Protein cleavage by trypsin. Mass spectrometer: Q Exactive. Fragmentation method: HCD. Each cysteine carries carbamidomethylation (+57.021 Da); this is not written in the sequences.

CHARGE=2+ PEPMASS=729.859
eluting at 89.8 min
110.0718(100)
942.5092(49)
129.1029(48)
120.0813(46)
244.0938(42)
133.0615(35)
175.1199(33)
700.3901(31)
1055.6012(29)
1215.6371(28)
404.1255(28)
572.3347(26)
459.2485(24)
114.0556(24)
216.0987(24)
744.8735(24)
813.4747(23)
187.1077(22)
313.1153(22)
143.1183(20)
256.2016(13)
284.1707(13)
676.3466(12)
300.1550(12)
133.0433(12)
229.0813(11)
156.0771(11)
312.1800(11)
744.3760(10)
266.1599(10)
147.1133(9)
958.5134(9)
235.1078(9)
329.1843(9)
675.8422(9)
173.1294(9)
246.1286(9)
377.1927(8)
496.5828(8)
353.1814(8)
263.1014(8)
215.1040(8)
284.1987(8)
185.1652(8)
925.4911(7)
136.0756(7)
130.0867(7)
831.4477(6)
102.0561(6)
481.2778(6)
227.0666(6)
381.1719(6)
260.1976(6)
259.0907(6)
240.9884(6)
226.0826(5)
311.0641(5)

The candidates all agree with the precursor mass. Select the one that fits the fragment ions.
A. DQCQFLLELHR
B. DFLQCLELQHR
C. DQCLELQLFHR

Result: C, DQCLELQLFHR. Series b and y, matched ions: 6 for A, 3 for B and 11 for C.

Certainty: 99%
Identified fragments:
175.1199,y1 +R
312.1800,y2 +H
459.2485,y3 +F
572.3347,y4 +L
700.3901,y5 +Q
813.4747,y6 +L
942.5092,y7 +E
1055.6012,y8 +L
1215.6371,y9 +C
244.0938,b2 +DQ
404.1255,b3 +C
925.4911,y7-NH3
226.0826,b2-H2O
227.0666,b2-NH3
216.0987,a2
102.0561,immonium E
110.0718,immonium H
120.0813,immonium F
133.0433,immonium C(cam)